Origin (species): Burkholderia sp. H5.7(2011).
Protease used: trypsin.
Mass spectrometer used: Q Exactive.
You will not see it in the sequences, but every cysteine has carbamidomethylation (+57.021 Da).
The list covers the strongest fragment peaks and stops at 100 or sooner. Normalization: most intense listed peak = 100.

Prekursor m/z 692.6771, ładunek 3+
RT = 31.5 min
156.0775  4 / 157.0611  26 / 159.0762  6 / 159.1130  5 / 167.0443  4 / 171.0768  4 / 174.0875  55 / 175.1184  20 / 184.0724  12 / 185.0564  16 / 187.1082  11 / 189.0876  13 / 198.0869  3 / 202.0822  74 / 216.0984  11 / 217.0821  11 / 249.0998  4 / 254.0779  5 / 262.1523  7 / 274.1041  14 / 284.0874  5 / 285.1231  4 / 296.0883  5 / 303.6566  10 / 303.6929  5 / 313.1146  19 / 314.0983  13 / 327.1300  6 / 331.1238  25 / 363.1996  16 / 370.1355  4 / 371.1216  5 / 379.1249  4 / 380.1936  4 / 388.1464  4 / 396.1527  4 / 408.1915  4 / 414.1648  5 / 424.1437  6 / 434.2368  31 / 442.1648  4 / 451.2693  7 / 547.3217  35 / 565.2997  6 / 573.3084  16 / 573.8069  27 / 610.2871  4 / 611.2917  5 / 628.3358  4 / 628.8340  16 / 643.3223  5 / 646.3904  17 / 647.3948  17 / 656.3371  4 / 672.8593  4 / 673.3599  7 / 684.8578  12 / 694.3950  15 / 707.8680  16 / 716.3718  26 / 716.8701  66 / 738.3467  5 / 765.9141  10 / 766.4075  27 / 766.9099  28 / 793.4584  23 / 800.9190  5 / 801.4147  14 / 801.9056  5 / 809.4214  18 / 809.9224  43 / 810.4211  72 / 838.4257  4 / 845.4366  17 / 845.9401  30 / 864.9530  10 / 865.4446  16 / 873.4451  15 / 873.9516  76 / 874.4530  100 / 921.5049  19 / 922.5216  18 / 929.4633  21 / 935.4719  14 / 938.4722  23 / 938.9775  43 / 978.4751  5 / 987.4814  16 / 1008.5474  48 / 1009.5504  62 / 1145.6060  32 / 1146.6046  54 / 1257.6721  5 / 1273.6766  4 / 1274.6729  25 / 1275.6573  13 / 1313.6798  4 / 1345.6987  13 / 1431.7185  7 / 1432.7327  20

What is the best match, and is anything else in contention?
- NSEGASVSAQHSQFVLATSR (99%)

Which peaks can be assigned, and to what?
175.1184 is y1, 262.1523 is y2, 363.1996 is y3, 434.2368 is y4, 547.3217 is y5, 646.3904 is y6, 793.4584 is y7, 1008.5474 is y9, 1145.6060 is y10, 573.3084 is y10^2+, 1273.6766 is y11, 672.8593 is y12^2+, 716.3718 is y13^2+, 765.9141 is y14^2+, 809.4214 is y15^2+, 873.4451 is y17^2+, 202.0822 is b2, 331.1238 is b3, 388.1464 is b4, 628.3358 is y11-18^2+, 800.9190 is y15-17^2+, 929.4633 is y18-17^2+, 184.0724 is b2-18, 185.0564 is b2-17, 313.1146 is b3-18, 314.0983 is b3-17, 370.1355 is b4-18, 371.1216 is b4-17, 174.0875 is a2, 198.0869 is int(GAS-18), 216.0984 is int(GAS), 274.1041 is int(SEG), 673.3599 is y12^2+ isotope

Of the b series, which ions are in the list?
b2, b3 and b4.

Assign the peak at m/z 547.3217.
The ion observed at m/z 547.3217 is y5. It represents the last 5 residues (LATSR), charge 1+.

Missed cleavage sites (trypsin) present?
None were missed.

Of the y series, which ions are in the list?
y1, y2, y3, y4, y5, y6, y7, y9, y10, y11, y12, y13, y14, y15 and y17.